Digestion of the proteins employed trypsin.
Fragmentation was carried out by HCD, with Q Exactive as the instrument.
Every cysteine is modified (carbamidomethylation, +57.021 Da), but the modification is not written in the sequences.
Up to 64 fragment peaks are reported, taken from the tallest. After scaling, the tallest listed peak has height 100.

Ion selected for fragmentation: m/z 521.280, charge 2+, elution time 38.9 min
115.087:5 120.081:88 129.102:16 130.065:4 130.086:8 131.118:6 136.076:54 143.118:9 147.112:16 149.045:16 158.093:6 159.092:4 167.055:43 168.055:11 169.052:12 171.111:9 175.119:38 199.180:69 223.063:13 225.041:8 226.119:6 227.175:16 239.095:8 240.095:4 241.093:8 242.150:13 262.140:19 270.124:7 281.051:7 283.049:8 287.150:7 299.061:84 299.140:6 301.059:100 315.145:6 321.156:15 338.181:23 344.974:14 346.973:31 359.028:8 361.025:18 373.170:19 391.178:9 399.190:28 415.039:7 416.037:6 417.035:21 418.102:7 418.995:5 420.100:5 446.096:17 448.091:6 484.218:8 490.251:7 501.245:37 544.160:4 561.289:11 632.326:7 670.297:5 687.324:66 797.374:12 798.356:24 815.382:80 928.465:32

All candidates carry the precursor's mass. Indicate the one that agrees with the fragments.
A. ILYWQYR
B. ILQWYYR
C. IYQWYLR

B; ILQWYYR. Totals of matched b and y ions: 5 for A, 7 for B and 2 for C.

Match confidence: almost certain
Peaks accounted for:
175.119 → y1
338.181 → y2
501.245 → y3
687.324 → y4
815.382 → y5
928.465 → y6
227.175 → b2
158.093 → y1-NH3
321.156 → y2-NH3
484.218 → y3-NH3
670.297 → y4-NH3
798.356 → y5-NH3
199.180 → a2
136.076 → imm. Y
159.092 → imm. W